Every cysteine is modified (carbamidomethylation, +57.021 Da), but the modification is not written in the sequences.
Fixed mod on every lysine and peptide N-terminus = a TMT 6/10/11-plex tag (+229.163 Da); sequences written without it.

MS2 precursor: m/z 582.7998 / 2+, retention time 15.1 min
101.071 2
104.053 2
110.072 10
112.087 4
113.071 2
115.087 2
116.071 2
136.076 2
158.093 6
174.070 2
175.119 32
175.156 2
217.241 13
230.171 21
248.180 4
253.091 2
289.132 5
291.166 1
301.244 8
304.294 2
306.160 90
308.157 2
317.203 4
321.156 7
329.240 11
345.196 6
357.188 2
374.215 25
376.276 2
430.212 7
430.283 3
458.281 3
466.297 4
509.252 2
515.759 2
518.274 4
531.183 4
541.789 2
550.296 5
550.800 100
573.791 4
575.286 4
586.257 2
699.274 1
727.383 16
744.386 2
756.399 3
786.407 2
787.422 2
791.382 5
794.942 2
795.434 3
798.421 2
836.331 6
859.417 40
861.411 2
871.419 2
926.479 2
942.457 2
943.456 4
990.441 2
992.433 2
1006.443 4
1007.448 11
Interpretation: DLM[+15.9949]ADAQR (0.95)
PTMs: oxidation on M3
Precursor mass error: +3.7 ppm
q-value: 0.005
Protein match: Arylsulfatase A (Arsa, F7FF93)
Protein positions: 207-214
Taxon: Rattus norvegicus
Measured neutral mass: 1163.585 Da
Peaks accounted for:
  175.119 y1
  374.215 y3
  345.196 b1
  458.281 b2
  791.382 b5
  158.093 y1-NH3
  357.188 y3-NH3
  756.399 y7-CH4SO
  727.383 b5-CH4SO
  798.421 b6-CH4SO
  926.479 b7-CH4SO
  317.203 a1
  430.283 a2
  550.800 precursor-CH4SO++
  573.791 precursor-H2O++
  101.071 immonium Q
  104.053 immonium M
  112.087 immonium R-NH3
  230.171 cleaved tag

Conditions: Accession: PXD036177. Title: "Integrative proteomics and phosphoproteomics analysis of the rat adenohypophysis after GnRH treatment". The sample was obtained from Rattus norvegicus. Protease for the digest: trypsin. Mass spectrometer: Q Exactive HF. Fragmentation method: HCD.